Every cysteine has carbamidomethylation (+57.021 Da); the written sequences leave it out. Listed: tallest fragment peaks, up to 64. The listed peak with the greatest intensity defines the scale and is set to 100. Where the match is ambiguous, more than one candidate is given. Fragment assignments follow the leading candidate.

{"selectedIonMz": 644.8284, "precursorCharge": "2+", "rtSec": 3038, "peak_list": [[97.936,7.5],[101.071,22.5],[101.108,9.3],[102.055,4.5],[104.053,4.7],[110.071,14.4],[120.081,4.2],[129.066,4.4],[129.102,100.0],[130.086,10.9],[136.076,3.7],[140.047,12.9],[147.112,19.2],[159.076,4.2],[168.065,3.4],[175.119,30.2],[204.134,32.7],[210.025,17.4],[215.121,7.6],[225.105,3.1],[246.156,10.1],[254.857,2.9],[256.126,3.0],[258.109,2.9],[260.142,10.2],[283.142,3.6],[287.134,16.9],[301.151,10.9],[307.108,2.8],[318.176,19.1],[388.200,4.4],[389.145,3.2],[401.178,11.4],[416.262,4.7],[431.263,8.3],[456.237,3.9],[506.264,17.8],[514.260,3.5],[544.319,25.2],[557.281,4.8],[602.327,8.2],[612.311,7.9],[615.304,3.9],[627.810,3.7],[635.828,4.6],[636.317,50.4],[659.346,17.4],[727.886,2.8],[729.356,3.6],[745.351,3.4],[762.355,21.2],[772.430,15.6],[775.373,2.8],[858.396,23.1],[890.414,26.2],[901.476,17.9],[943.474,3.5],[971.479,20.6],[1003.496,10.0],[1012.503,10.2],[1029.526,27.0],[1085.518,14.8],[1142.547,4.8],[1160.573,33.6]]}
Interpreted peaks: 101.108 = imm(K) | 102.055 = imm(E) | 129.102 = y1-H2O | 130.086 = y1-NH3 | 147.112 = y1 | 204.134 = y2 | 301.151 = y3-NH3 | 318.176 = y3 | 388.200 = y7^2+ | 401.178 = b3 | 431.263 = y4 | 514.260 = b4 | 615.304 = b5 | 635.828 = p-H2O^2+ | 636.317 = p-NH3^2+ | 729.356 = b6 | 858.396 = b7 | 971.479 = b8 | 1003.496 = y9 | 1085.518 = b9 | 1142.547 = b10
Top candidate: REDITNELNGK (99%)
Modifications: none; Formula: C52H89N17O21; Calculated mass: 1287.6419 Da; Matched intensity: 45%; Bonds covered: 9 of 10; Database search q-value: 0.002; Source protein: 14-3-3 domain-containing protein (NEMVEDRAFT_v1g165473, A7S252); Location: 89-99; Species: Nematostella vectensis; Peptide ends: one end was not made by the enzyme; Residues whose order the peaks leave open: R1-E2

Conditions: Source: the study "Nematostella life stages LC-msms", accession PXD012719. Source species: Nematostella vectensis. The digest was prepared with trypsin. Run on Q Exactive, fragmented with HCD.